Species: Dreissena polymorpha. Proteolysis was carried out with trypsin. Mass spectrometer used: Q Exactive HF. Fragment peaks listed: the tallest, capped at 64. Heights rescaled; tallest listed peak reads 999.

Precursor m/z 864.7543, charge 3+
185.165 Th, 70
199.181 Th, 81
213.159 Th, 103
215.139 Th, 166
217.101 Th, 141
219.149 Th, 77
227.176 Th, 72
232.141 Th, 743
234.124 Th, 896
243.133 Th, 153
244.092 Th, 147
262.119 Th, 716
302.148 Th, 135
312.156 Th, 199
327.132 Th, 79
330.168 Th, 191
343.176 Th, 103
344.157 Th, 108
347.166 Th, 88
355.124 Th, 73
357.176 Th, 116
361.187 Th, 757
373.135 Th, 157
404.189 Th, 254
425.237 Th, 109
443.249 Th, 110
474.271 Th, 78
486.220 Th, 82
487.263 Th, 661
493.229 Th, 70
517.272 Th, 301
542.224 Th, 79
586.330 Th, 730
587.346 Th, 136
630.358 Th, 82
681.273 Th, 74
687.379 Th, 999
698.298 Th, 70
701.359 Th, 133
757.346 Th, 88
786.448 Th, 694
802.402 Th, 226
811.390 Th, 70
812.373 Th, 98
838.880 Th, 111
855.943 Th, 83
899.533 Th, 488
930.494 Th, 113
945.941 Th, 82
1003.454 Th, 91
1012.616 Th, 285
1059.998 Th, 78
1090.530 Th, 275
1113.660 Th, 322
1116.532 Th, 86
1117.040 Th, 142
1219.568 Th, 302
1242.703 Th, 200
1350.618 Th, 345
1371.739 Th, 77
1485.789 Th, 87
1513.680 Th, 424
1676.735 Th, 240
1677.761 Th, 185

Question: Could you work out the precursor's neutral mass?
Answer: M = (m/z − 1.00728) × 3 = 2591.241 Da.

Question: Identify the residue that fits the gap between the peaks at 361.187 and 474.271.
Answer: The interval measures 113.084 and matches leucine or isoleucine (L/I), residue mass 113.084.

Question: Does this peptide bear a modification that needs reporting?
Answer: Yes, carbamidomethylation on C13.

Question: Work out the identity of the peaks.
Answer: 487.263 y4; 586.330 y5; 701.359 y6; 802.402 y7; 930.494 y8; 1090.530 y9; 1219.568 y10; 1350.618 y11; 1513.680 y12; 757.346 y12^2+; 1676.735 y13; 838.880 y13^2+; 945.941 y15^2+; 1003.454 y16^2+; 1059.998 y17^2+; 1116.532 y18^2+; 262.119 b2; 361.187 b3; 474.271 b4; 343.176 b3-H2O; 344.157 b3-NH3; 234.124 a2; 185.165 internal-VL-CO; 199.181 internal-LL-CO; 213.159 internal-VL; 215.139 internal-TL; 227.176 internal-LL; 312.156 internal-DVP; 327.132 internal-YY; 330.168 internal-LDT; 443.249 internal-LLDT; 493.229 internal-DTLY; 1117.040 y18^2+ M+1

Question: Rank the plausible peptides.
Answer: NFVLLDTLYYMEC(cam)KTDVPNTR (very high)